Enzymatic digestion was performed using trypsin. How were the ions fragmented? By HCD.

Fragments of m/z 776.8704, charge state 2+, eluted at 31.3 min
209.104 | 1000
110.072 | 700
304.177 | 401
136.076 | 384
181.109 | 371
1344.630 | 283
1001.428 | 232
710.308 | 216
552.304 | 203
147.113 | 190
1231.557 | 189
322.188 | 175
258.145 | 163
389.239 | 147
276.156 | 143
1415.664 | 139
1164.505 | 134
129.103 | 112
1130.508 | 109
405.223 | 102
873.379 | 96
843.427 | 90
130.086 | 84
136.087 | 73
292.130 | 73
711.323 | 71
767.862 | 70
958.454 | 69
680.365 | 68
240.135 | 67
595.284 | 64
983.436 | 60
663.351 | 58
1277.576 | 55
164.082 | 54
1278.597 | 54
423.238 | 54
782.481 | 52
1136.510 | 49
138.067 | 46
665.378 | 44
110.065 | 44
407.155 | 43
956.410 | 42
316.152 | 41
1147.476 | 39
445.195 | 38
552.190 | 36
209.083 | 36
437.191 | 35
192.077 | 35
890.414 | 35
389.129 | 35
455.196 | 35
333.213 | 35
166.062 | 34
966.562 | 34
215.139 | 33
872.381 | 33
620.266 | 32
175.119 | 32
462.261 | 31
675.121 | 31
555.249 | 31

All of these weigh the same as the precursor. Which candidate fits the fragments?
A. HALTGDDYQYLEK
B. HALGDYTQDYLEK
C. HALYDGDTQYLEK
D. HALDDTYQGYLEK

HALTGDDYQYLEK, choice A. Ion types: b and y; matched: 21 for A, 12 for B, 15 for C and 12 for D.

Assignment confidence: 99%
Assigned peaks: 110.072 -> H immonium | 129.103 -> y1-H2O | 130.086 -> y1-NH3 | 136.076 -> Y immonium | 147.113 -> y1 | 181.109 -> a2 | 209.104 -> b2 | 215.139 -> internal LT | 258.145 -> y2-H2O | 276.156 -> y2 | 292.130 -> internal YQ | 304.177 -> b3-H2O | 322.188 -> b3 | 389.129 -> internal TGDD | 389.239 -> y3 | 405.223 -> b4-H2O | 407.155 -> internal DYQ | 423.238 -> b4 | 437.191 -> b8^2 | 455.196 -> internal YQY | 552.304 -> y4 | 595.284 -> b6 | 680.365 -> y5 | 710.308 -> b7 | 767.862 -> prec-H2O^2 | 843.427 -> y6 | 873.379 -> b8 | 958.454 -> y7 | 983.436 -> b9-H2O | 1001.428 -> b9 | 1130.508 -> y9 | 1136.510 -> a10 | 1147.476 -> b10-NH3 | 1164.505 -> b10 | 1231.557 -> y10 | 1277.576 -> b11 | 1344.630 -> y11 | 1415.664 -> y12